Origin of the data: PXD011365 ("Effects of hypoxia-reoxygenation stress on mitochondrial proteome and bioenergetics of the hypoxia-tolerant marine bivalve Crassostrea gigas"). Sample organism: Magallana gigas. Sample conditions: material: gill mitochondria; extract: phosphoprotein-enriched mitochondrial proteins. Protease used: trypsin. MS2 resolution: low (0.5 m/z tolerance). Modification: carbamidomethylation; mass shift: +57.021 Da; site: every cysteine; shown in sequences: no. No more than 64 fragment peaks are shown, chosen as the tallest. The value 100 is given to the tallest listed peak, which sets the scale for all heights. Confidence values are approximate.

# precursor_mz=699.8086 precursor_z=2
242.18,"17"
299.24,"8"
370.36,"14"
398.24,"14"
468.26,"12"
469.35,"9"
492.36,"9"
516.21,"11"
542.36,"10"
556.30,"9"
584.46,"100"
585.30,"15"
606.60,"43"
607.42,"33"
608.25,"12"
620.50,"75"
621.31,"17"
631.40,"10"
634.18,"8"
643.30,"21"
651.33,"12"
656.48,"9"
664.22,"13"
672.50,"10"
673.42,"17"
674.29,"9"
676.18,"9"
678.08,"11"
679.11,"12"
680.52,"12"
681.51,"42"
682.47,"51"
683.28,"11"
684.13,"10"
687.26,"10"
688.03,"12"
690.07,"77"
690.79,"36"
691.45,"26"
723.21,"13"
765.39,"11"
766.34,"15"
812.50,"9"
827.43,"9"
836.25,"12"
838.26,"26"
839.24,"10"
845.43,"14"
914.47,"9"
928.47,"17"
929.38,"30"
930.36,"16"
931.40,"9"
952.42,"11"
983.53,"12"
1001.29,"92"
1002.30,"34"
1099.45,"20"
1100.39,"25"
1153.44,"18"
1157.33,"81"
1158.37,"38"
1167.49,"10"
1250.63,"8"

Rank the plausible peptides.
1. LQGVYDDCSWR	99%

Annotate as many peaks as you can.
608.25 -> y4; 723.21 -> y5; 838.26 -> y6; 1001.29 -> y7; 1100.39 -> y8; 1157.33 -> y9; 643.30 -> y10 2+; 242.18 -> b2; 299.24 -> b3; 398.24 -> b4; 676.18 -> b6; 690.79 -> precursor-H2O 2+; 839.24 -> y6 isotope; 1002.30 -> y7 isotope; 1158.37 -> y9 isotope